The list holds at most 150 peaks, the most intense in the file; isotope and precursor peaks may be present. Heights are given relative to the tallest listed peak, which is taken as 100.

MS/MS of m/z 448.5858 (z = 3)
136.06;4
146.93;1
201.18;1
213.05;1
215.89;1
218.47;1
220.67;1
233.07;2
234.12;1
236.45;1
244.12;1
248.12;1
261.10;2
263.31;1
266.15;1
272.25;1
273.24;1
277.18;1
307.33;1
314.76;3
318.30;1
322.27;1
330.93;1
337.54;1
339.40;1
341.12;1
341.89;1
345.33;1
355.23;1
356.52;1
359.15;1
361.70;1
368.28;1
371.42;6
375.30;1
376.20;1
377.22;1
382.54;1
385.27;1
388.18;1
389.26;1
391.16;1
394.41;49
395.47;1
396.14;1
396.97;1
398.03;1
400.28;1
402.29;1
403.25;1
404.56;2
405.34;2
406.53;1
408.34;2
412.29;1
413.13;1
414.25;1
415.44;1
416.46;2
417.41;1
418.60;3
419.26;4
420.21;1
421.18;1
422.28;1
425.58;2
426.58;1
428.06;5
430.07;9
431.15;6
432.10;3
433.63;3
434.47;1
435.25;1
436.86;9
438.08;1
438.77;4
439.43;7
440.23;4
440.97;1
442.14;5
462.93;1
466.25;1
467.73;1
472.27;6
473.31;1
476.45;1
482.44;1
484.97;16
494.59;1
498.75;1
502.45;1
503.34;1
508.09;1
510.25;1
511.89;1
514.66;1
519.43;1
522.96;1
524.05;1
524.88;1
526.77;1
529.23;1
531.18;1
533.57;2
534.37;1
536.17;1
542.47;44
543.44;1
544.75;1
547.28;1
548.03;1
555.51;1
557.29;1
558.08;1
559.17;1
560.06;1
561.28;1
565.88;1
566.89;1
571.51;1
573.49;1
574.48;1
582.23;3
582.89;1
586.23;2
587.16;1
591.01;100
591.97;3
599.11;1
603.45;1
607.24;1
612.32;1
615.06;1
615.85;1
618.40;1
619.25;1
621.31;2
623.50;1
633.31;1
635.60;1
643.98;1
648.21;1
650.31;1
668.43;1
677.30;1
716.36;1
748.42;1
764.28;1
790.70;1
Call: YPDNLLRPLSR (prob. 99%)
PTMs: none | Error: -0.1 ppm | Matched intensity: 58% | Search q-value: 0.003 | Protein: Receptor-type tyrosine-protein phosphatase N2 (Ptprn2, Q63475) | Position in protein: 209-219 | Protein's organism: Rattus norvegicus
Fragment annotation:
| m/z | ion |
|---|---|
| 591.01 | y10++ |
| 394.41 | y10+++ |
| 542.47 | y9++ |
| 484.97 | y8++ |
| 436.86 | b7++ |
| 371.42 | y6++ |
| 314.76 | y5++ |
| 233.07 | a2+ |
| 261.10 | b2+ |

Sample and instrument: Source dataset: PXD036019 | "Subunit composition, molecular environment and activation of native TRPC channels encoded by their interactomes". Species in the dataset: Mus musculus and Rattus norvegicus. Digestion protease: trypsin. Fragment m/z values are accurate only to about 0.5.